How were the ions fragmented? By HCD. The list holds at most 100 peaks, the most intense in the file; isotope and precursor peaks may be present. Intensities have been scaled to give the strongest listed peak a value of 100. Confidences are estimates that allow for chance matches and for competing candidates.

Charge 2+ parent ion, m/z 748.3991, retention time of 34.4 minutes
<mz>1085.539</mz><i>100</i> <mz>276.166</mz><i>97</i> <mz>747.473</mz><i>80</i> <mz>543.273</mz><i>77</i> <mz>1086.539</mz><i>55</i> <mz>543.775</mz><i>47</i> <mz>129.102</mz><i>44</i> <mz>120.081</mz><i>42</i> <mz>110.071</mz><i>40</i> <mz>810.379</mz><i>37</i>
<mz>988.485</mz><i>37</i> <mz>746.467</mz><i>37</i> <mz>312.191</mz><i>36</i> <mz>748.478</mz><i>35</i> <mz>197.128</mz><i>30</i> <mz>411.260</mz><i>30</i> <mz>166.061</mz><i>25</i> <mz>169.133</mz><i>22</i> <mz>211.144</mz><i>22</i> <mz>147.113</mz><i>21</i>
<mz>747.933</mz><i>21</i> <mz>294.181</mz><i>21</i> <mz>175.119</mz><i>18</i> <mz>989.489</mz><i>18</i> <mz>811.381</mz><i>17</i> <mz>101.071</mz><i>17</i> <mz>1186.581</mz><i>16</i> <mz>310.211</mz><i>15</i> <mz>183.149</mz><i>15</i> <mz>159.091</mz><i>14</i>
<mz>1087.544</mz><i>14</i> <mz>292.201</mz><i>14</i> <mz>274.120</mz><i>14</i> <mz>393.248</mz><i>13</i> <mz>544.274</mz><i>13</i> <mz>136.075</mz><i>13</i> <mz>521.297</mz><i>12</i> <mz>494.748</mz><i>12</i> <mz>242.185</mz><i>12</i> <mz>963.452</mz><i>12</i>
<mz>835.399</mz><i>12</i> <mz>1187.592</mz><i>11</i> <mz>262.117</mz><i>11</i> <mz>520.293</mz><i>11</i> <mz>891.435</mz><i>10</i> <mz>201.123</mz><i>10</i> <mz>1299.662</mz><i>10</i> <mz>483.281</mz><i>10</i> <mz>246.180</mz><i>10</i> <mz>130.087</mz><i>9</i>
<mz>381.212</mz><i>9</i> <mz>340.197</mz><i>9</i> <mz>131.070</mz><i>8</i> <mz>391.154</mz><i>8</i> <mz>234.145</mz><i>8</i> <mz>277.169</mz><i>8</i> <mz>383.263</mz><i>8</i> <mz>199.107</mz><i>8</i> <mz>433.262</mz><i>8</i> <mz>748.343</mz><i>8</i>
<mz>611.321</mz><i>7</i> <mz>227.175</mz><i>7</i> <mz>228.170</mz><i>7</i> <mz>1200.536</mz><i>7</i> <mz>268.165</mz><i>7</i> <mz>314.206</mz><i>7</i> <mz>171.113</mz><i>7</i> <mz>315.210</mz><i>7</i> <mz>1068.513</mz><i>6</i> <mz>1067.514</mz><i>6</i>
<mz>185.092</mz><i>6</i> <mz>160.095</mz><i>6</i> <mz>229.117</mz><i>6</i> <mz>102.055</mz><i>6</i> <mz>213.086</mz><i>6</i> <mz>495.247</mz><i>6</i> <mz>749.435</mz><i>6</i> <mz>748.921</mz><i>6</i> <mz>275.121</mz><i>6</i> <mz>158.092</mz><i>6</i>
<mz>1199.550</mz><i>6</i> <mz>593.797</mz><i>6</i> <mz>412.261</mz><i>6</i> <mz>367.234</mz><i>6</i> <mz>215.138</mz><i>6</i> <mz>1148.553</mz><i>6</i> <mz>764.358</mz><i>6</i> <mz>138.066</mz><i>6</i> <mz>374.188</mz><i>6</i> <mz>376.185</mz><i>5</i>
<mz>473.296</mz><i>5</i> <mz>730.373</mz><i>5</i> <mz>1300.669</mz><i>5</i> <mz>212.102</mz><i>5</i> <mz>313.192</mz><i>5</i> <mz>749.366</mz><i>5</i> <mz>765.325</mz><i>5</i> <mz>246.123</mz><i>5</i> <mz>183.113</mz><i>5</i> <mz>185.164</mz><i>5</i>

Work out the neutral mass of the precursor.
1494.784 Da, where the mass equals 2 times (m/z − 1.00728).

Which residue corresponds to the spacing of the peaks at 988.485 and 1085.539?
The gap equals 97.054 and corresponds to proline (P), which has a residue mass of 97.053.

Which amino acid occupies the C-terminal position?
Arginine, symbol R.

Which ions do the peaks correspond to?
y10 = 1085.539, y2 = 276.166, y10(2+) = 543.273, y10 M+1 = 1086.539, y10(2+) M+1 = 543.775, y9 = 988.485, int(PLT) = 312.191, b2 = 197.128, b4 = 411.260, a2 = 169.133, int(PLT-H2O) = 294.181, y1 = 175.119, y9 M+1 = 989.489, y11 = 1186.581, b3 = 310.211, y10 M+2 = 1087.544, b3-H2O = 292.201, b4-H2O = 393.248, y10(2+) M+2 = 544.274, y9(2+) = 494.748, y11 M+1 = 1187.592, y8 = 891.435, y12 = 1299.662, y2 M+1 = 277.169, a4 = 383.263, y10-NH3 = 1068.513, y9(2+) M+1 = 495.247, y1-NH3 = 158.092, y11(2+) = 593.797, b4 M+1 = 412.261, y12 M+1 = 1300.669, int(PLT) M+1 = 313.192

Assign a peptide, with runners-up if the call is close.
VPLTPPGC(cam)VALDTR
P(correct): 0.99